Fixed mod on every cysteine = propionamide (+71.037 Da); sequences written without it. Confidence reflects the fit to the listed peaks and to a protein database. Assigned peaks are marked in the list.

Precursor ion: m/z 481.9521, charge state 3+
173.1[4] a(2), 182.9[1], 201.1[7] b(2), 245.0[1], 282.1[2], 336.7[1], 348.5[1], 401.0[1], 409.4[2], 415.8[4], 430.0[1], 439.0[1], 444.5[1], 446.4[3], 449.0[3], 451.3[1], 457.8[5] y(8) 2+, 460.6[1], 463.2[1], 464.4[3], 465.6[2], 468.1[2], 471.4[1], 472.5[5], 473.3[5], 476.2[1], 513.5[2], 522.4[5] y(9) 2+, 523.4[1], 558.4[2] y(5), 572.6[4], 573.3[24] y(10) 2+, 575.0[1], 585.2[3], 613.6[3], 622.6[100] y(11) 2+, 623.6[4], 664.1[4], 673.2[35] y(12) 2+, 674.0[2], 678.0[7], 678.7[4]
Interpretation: VTVTEDKINALIK, high
Theoretical neutral mass: 1442.8344 Da | Precursor mass error: +0.0 ppm | Protein's organism: Homo sapiens | Neutral mass: 1442.834 Da | Cleavage: one end was not made by the enzyme

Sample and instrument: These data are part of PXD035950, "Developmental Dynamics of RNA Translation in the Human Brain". Taxon: Homo sapiens. The sample: material: neurons. Peptides were produced with trypsin as the protease. Instrument used: LTQ Orbitrap Velos. Fragmentation used: CID. Expect fragment mass errors of up to 0.5 m/z.